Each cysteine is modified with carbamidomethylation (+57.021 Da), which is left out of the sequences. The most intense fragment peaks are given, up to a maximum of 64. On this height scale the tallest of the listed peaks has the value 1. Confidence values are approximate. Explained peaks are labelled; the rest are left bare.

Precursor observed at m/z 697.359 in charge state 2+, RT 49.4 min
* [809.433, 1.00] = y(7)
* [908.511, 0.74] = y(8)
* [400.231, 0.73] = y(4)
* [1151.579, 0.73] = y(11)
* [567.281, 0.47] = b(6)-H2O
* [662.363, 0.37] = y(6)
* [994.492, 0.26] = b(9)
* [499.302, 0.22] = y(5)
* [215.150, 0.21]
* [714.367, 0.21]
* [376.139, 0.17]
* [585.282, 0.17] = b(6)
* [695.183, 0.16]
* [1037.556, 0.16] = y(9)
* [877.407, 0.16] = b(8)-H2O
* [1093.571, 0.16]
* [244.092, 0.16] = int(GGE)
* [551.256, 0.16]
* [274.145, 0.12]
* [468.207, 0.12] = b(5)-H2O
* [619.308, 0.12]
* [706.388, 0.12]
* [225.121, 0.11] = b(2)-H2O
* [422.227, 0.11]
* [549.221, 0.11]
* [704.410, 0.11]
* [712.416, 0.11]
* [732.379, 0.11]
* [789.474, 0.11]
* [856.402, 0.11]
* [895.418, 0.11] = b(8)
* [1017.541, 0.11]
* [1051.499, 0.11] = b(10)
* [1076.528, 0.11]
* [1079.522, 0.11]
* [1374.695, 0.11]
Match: ELGGEVFYVGPAR
ID confidence: firm
Modifications: none; Molecular formula: C64H96N16O19; Share of listed intensity explained: 68%; Bonds covered: 8 of 12; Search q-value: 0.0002; Neutral mass: 1392.703 Da

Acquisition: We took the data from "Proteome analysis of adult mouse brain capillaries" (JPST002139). The sample under study is from Mus musculus. Sample conditions: time: adult. Proteolysis was carried out with trypsin. Measurements were performed with TripleTOF 5600 as the instrument.